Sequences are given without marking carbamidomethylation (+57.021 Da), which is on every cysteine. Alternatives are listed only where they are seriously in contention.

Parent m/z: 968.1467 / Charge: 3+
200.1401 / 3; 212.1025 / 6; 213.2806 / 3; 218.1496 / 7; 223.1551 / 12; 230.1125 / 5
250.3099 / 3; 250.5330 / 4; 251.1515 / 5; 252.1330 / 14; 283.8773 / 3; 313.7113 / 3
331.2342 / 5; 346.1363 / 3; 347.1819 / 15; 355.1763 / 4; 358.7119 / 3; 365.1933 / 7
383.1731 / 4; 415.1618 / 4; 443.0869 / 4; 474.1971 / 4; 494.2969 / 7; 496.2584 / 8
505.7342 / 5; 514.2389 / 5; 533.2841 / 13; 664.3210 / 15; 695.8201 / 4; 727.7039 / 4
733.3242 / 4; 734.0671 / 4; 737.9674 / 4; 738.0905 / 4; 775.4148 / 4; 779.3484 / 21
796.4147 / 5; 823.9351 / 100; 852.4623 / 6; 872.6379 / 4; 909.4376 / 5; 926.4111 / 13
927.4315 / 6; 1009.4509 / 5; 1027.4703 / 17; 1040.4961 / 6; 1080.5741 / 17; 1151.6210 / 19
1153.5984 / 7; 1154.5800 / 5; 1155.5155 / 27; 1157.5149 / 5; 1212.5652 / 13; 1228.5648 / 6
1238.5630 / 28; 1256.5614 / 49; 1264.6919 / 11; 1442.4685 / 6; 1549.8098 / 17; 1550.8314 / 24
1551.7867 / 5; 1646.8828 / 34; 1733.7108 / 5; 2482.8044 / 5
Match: HINPAMDFTQTPPGMLALDNMLYLAK - 99%
Mods: none | Elemental formula: C130H204N32O37S3 | Intensity explained: 77% | Bond coverage: 17 of 25 | Protein match: Engulfment and cell motility protein 2 (ELMO2, Q96JJ3) | Protein positions: 357-382 | Organism: Homo sapiens | Neutral mass: 2901.418 Da | Order not shown by the fragments: H1-I2, P4-A5, P13-M15, L18-D19, N20-L22, A25-K26
Peak assignments: [(200.1401, "y2-H2O"), (212.1025, "int NP"), (218.1496, "y2"), (223.1551, "a2"), (230.1125, "int TQ"), (251.1515, "b2"), (252.1330, "int PPG"), (331.2342, "y3"), (347.1819, "b3-H2O"), (365.1933, "b3"), (383.1731, "int PPGM"), (415.1618, "int PAMD"), (494.2969, "y4"), (496.2584, "int PPGML"), (514.2389, "b9(2+)"), (533.2841, "b5"), (664.3210, "b6"), (775.4148, "y14(2+)"), (779.3484, "b7"), (823.9351, "y15(2+)"), (852.4623, "y7"), (926.4111, "b8"), (1009.4509, "b9-H2O"), (1027.4703, "b9"), (1080.5741, "y9"), (1151.6210, "y10"), (1155.5155, "b10"), (1212.5652, "y22-NH3(2+)"), (1238.5630, "b11-H2O"), (1256.5614, "b11"), (1264.6919, "y11"), (1549.8098, "y14"), (1646.8828, "y15")]

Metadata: The sample was sourced from Homo sapiens. Conditions of this sample: material: cells; extract: EGFR immunoprecipitate; method: AP-MS, Q Exactive. Peptides were fragmented with HCD.